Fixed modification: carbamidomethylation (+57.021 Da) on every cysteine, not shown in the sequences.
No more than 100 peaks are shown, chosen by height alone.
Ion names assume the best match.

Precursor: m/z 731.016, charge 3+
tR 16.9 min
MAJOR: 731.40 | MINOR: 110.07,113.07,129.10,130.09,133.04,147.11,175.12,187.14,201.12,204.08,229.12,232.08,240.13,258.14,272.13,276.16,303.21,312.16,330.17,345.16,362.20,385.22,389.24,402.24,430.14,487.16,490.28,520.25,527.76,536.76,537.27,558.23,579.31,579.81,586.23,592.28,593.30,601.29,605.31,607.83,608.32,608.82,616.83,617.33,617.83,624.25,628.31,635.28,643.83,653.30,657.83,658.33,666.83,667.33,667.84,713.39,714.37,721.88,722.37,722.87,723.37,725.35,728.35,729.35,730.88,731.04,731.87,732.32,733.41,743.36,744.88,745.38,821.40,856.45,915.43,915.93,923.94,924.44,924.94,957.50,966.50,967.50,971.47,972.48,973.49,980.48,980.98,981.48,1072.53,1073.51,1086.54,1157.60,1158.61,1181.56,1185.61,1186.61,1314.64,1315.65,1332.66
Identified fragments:
mz,ion
147.11,y1
362.20,y3
628.31,y5
966.50,y8
744.88,y12²⁺
923.94,y15²⁺
980.48,y16²⁺
232.08,b2
345.16,b3
915.43,b15²⁺
129.10,y1-H2O
130.09,y1-NH3
258.14,y2-NH3
723.37,y6-H2O
971.47,y16-H2O²⁺
133.04,a1
204.08,a2
725.35,precursor-NH3³⁺
605.31,PQLHE internal
110.07,H immonium
915.93,b15²⁺ M+1
924.44,y15²⁺ M+1
924.94,y15²⁺ M+2
967.50,y8 M+1
980.98,y16²⁺ M+1
981.48,y16²⁺ M+2
Best match: CALGWDHQEKPQLHESQK
P(correct): 0.99
PTMs: only the fixed ones | Elemental formula: C94H143N29O30S | Share of listed intensity explained: 10% | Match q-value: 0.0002 | Protein: Src substrate cortactin (CTTN, Q1RMR3) | Location: 246-263 | Organism: Bos taurus | Observed mass: 2190.026 Da | Order taken from the database: C1-A2, G4-D6, H7-K10, P11-L13, H14-E15, S16-Q17

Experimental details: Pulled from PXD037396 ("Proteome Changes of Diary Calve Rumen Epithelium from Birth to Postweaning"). The analysed material came from Bos taurus. Sample details: strain: Holstein; material: rumen epithelium. Enzyme used for proteolysis: trypsin. Which instrument and fragmentation? Q Exactive HF and HCD.